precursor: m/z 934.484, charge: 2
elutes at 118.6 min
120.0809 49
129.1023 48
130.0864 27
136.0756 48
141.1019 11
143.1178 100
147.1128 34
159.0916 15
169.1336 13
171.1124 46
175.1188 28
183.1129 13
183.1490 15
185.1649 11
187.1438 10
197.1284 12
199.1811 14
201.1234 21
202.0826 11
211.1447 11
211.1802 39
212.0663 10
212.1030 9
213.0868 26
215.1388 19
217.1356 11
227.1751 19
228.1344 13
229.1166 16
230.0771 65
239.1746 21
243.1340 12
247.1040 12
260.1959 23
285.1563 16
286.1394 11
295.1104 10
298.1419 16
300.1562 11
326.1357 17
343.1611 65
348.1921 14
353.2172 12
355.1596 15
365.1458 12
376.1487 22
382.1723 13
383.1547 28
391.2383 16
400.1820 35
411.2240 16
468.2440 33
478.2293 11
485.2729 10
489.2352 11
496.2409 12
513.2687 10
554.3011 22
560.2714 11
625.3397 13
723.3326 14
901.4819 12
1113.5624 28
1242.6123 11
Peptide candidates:
1) GINDLLEPDYLAYMLK (confidence 99%)
Modified residues: none; Monoisotopic mass: 1866.9437 Da; Intensity explained: 51%; Cleavages seen: 12 of 15; Specificity: one end was not made by the enzyme
Assigned peaks: y(1)-H2O at 129.1023, y(1)-NH3 at 130.0864, immonium Y at 136.0756, a(2) at 143.1178, y(1) at 147.1128, b(2) at 171.1124, y(2) at 260.1959, b(3) at 285.1563, IND internal at 343.1611, YLA internal at 348.1921, PDY internal at 376.1487, b(4)-H2O at 382.1723, b(4)-NH3 at 383.1547, y(3) at 391.2383, b(4) at 400.1820, a(5) at 485.2729, PDYL internal at 489.2352, b(5)-NH3 at 496.2409, b(5) at 513.2687, y(4) at 554.3011, PDYLA internal at 560.2714, y(5) at 625.3397, PDYLAY internal at 723.3326, y(7) at 901.4819, y(9) at 1113.5624, y(10) at 1242.6123

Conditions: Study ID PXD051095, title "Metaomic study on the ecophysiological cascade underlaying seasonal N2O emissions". Long-term metaproteomics, resolved with metagenomes, was combined with ex situ kinetic tests to study the ecophysiology of a nitrous oxide (N2O)-emitting wastewater treatment plant community across seasons. The aim was to find the environmental and operational triggers of nitrification imbalance that lead to N2O emissions. Runs are activated sludge biomass samples collected over time. The sample: organism: wastewater treatment plant microbial community; extract: total protein, tryptic peptides. Cleavage enzyme: trypsin. Peptides were fragmented with HCD and the spectra were recorded on Q Exactive Plus.